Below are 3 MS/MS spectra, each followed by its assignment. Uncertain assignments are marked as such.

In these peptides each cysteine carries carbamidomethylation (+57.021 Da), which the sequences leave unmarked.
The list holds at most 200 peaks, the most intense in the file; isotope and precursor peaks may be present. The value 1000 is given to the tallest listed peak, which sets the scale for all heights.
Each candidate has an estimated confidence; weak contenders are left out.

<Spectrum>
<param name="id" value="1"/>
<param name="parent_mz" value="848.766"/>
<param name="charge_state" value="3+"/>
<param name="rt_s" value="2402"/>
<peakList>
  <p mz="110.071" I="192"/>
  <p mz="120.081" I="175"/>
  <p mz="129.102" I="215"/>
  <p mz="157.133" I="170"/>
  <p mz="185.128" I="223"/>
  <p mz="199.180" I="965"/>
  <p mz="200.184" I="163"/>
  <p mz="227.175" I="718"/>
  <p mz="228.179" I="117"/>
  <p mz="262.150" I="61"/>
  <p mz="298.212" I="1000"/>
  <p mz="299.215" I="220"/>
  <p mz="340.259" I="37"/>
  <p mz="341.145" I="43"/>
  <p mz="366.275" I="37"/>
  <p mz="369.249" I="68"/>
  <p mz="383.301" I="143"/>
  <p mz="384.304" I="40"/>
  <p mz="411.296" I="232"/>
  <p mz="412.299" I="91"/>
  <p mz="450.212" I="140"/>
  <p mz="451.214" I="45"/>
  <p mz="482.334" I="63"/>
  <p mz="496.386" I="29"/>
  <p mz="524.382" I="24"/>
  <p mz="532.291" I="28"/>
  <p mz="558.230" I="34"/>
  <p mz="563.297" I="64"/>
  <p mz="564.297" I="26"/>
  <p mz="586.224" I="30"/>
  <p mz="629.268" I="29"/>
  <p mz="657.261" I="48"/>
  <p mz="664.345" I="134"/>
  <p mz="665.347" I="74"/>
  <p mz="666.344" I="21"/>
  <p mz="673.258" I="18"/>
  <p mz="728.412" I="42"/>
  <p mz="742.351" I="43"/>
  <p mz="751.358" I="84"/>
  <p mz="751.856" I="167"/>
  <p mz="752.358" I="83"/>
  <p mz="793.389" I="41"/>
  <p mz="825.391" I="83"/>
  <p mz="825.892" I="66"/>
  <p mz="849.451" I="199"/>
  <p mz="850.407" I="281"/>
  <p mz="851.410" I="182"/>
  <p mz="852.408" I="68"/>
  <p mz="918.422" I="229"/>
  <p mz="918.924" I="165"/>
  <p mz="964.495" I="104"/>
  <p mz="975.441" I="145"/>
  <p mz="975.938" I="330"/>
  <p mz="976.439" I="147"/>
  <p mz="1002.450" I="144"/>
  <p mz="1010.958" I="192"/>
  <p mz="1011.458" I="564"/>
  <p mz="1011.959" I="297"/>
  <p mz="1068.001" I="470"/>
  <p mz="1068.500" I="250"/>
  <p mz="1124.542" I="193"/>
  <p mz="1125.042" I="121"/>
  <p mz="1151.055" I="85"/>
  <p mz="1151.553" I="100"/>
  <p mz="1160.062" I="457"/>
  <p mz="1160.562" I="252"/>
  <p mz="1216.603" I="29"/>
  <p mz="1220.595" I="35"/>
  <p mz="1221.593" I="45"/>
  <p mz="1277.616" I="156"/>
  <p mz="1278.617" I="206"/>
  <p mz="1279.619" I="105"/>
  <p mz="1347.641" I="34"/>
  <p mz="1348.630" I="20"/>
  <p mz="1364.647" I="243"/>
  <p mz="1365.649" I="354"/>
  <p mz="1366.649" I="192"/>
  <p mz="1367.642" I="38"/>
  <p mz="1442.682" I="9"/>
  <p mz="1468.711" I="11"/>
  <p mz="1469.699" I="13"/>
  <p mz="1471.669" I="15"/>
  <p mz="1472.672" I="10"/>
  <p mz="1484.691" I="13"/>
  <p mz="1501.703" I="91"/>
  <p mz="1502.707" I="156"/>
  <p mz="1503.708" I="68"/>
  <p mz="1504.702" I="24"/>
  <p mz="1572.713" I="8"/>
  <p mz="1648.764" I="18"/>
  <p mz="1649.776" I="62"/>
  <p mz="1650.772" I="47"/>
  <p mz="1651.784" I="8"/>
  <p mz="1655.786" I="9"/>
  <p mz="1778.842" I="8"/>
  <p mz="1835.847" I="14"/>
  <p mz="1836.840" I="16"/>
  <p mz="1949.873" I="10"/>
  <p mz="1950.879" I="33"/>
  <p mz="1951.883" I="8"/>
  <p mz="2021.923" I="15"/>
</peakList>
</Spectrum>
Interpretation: LIALLANGEFHSGEQ(+0.98)LGETLGMSR 0.40 / LIALLAN(+0.98)GEFHSGEQLGETLGMSR 0.15
Peaks accounted for (top candidate):
298.212 → b3
199.180 → a2
227.175 → b2
1365.649 → y13
975.938 → y18++ iso1
850.407 → y8
411.296 → b4
918.422 → y17++
185.128 → int. IA
299.215 → b3 iso1
1278.617 → y12
110.071 → Imm-H
1010.958 → y19++
1366.649 → y13 iso1
851.410 → y8 iso1
120.081 → Imm-F
157.133 → int. IA-CO
751.856 → y14++
918.924 → y17++ iso1
200.184 → a2 iso1
1502.707 → y14
976.439 → y18++ iso2
975.441 → y18++
1002.450 → y19-NH3++
383.301 → a4
450.212 → y4
664.345 → y6
228.179 → b2 iso1
1279.619 → y12 iso1
1151.553 → y22-NH3++ iso1
412.299 → b4 iso1
1151.055 → y22-NH3++
825.391 → y15++
752.358 → y14++ iso1
665.347 → y6 iso1
852.408 → y8 iso2
1503.708 → y14 iso1
369.249 → int. ALLA
825.892 → y15++ iso1
563.297 → y5
1649.776 → y15
262.150 → y2
1650.772 → y15 iso1
1221.593 → y11
451.214 → y4 iso1
793.389 → y7
384.304 → a4 iso1
1367.642 → y13 iso2
1347.641 → y13-H2O
496.386 → a5
564.297 → y5 iso1
524.382 → b5
1504.702 → y14 iso2
666.344 → y6 iso2
1836.840 → y17 iso1
1835.847 → y17
1484.691 → y14-H2O
1949.873 → y18
1651.784 → y15 iso2
1778.842 → y16

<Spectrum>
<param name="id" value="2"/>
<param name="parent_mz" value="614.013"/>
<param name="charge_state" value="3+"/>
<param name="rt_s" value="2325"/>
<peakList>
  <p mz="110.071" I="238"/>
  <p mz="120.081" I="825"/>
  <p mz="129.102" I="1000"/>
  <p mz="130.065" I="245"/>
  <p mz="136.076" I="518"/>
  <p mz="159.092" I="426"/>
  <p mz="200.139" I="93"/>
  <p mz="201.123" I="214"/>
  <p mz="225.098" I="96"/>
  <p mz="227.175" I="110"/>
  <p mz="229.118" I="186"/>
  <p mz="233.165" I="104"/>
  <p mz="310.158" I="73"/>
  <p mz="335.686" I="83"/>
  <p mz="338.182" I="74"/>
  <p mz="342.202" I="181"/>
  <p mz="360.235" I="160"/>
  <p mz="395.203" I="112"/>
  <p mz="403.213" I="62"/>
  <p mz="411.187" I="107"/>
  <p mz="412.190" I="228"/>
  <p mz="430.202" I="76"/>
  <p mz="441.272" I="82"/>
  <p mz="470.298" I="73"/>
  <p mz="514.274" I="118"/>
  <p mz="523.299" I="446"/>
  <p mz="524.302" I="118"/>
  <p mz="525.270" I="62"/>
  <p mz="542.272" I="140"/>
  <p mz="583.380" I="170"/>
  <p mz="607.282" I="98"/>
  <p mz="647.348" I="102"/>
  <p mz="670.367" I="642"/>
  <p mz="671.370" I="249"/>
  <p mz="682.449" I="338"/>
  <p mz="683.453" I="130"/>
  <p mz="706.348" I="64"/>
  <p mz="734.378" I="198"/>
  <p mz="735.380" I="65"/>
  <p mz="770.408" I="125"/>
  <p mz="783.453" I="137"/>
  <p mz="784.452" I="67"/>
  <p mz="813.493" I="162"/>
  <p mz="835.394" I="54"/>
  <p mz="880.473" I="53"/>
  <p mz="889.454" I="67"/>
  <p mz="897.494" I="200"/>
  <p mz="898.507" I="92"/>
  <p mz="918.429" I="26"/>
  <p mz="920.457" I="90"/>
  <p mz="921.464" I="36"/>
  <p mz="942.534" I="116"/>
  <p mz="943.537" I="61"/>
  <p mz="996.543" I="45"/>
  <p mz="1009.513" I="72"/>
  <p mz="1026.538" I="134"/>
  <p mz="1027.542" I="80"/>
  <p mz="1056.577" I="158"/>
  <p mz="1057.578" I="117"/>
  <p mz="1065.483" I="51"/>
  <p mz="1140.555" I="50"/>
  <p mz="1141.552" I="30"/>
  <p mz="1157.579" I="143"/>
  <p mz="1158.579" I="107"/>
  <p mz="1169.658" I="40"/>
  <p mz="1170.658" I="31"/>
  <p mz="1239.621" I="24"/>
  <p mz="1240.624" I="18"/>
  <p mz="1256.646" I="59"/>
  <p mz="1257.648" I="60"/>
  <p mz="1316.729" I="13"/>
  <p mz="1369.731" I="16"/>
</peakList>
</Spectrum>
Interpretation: KLDLLVMENLFYGRK with an M+1 precursor 0.99
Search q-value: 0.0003
Peaks accounted for:
129.102 → y1-H2O
120.081 → Imm-F
670.367 → y5
136.076 → Imm-Y
523.299 → y4
682.449 → b6
671.370 → y5 iso1
201.123 → int. LD-CO
897.494 → y7
229.118 → int. LD
342.202 → int. LDL
583.380 → b5
813.493 → b7
360.235 → y3
1056.577 → b9
1157.579 → y9
783.453 → y6
1026.538 → y8
683.453 → b6 iso1
524.302 → y4 iso1
1057.578 → b9 iso1
942.534 → b8
227.175 → int. LL
1158.579 → y9 iso1
335.686 → y5++
441.272 → int. DLLV
1027.542 → y8 iso1
470.298 → b4
1009.513 → y8-NH3
784.452 → y6 iso1
943.537 → b8 iso1
1257.648 → y10 iso1
1256.646 → y10
880.473 → y7-NH3
1140.555 → y9-NH3
1169.658 → b10
1170.658 → b10 iso1
1141.552 → y9-NH3 iso1
1239.621 → y10-NH3
1240.624 → y10-NH3 iso1
1369.731 → y11
1316.729 → b11

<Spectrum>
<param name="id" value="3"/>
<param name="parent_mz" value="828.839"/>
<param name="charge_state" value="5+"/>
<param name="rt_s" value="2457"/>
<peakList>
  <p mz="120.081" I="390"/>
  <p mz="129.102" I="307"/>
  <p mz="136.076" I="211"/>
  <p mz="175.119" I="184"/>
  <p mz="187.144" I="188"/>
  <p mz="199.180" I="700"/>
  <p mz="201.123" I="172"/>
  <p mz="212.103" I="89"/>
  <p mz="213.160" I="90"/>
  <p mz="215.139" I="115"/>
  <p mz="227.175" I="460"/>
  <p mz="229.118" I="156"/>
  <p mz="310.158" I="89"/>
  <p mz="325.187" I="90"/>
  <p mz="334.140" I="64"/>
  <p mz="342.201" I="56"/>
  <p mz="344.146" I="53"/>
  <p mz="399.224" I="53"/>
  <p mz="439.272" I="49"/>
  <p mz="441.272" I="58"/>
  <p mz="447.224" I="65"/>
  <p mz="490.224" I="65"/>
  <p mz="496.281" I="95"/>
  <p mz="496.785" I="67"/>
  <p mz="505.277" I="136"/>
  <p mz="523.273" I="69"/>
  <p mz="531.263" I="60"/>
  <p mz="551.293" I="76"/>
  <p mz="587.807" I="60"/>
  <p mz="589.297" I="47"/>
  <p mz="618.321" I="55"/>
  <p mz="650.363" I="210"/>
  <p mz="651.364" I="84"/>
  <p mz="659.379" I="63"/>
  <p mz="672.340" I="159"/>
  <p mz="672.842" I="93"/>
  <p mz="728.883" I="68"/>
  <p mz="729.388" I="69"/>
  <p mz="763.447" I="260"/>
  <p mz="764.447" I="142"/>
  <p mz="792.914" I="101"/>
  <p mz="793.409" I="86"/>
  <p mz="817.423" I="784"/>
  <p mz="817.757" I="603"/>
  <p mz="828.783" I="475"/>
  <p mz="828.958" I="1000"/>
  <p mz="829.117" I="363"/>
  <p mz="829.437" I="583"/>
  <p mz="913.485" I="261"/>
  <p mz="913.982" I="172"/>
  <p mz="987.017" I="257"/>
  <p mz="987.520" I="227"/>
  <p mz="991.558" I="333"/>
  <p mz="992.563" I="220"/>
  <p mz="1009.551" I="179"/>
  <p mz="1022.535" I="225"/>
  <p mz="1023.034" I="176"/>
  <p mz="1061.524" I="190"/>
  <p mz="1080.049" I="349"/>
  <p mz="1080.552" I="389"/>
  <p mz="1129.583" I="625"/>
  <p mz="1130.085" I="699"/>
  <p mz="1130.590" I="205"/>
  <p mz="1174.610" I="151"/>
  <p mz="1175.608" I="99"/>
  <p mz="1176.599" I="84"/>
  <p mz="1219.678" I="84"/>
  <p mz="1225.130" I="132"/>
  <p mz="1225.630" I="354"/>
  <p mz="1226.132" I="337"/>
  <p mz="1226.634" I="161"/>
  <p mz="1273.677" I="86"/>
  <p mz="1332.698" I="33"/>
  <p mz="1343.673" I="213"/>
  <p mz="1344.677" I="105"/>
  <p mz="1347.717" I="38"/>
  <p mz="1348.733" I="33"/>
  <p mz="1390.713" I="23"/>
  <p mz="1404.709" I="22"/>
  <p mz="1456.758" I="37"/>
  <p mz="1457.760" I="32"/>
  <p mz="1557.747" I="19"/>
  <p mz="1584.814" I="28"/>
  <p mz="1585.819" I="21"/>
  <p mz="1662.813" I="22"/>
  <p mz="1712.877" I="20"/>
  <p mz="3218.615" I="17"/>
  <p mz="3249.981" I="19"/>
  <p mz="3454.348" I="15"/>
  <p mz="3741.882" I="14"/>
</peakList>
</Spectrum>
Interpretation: TLAHGAVLLDLDQQTLPGVAHQVVEQMVISDQIKAEDR with an M+2 precursor 0.85
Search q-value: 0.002
Peaks accounted for:
1225.630 → y22++ iso1
1226.132 → y22++ iso2
991.558 → b10
913.485 → b18-H2O++
763.447 → b8
992.563 → b10 iso1
650.363 → b7
1061.524 → y9
187.144 → a2
175.119 → y1
913.982 → b18-H2O++ iso1
1226.634 → y22++ iso3
1174.610 → y10
764.447 → b8 iso1
1225.130 → y22++
215.139 → b2
1175.608 → y10 iso1
496.281 → b10++
325.187 → int. PGVA
1273.677 → y11
651.364 → b7 iso1
1219.678 → b12
551.293 → b6
729.388 → b14-H2O++
496.785 → b10++ iso1
490.224 → y4
587.807 → y10++
531.263 → y9++
441.272 → int. VLLD
342.201 → int. LLD
618.321 → y5
344.146 → int. DLD
1347.717 → b13
1404.709 → y12

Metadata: Sample from Homo sapiens. The digest was prepared with trypsin. The data were collected using HCD fragmentation.